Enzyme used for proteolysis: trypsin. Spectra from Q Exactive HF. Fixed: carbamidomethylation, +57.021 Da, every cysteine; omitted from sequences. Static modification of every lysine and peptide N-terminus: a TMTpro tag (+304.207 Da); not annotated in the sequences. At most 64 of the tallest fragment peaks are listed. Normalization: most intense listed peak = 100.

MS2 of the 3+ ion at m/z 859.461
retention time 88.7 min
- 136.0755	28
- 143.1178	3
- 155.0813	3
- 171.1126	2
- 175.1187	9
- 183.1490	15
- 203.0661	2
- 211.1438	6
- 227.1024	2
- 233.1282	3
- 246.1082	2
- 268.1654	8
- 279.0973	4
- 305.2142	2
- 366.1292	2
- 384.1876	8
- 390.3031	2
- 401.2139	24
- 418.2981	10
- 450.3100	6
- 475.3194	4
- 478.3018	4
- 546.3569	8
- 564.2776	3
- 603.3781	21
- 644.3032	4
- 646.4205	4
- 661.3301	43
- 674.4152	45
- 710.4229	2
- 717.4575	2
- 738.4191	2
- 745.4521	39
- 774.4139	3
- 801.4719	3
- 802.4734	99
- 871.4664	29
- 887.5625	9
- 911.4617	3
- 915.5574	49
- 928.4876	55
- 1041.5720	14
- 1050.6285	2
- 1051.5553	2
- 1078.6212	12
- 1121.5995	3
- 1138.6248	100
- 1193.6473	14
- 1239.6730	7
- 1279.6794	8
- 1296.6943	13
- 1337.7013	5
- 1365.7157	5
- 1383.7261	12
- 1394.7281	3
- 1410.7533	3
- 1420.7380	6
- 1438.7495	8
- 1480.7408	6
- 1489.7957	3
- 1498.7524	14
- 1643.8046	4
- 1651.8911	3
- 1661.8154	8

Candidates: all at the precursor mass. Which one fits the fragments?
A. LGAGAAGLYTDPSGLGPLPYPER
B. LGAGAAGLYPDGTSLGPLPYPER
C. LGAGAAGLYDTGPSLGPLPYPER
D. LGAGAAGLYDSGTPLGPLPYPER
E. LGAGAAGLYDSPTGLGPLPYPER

It is D, LGAGAAGLYDSGTPLGPLPYPER. A count of matched b and y ions gives 19 for A, 19 for B, 21 for C, 26 for D and 22 for E.

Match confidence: 0.99
Fragment assignments:
immonium Y: 136.08
int GL-CO: 143.12
int GP: 155.08
int GL: 171.11
y(1): 175.12
int PL-CO: 183.15
int DS: 203.07
int PL: 211.14
int PE: 227.10
int SGT: 246.11
int PLG: 268.17
int YD: 279.10
cleaved tag: 305.21
int YDS: 366.13
y(3)-NH3: 384.19
a(1): 390.30
y(3): 401.21
b(1): 418.30
b(2): 475.32
int PLGPL: 478.30
b(3): 546.36
y(4): 564.28
b(4): 603.38
y(5)-NH3: 644.30
a(5): 646.42
y(5): 661.33
b(5): 674.42
a(6): 717.46
b(6): 745.45
y(6): 774.41
b(7): 802.47
y(7): 871.47
a(8): 887.56
y(8)-NH3: 911.46
b(8): 915.56
y(8): 928.49
y(9): 1041.57
a(9): 1050.63
b(9): 1078.62
y(10)-NH3: 1121.60
y(10): 1138.62
b(10): 1193.65
y(11): 1239.67
y(12): 1296.69
b(12): 1337.70
y(13)-H2O: 1365.72
y(13): 1383.73
a(13): 1410.75
b(13)-H2O: 1420.74
b(13): 1438.75
y(14)-H2O: 1480.74
y(14): 1498.75
y(15)-H2O: 1643.80
y(15): 1661.82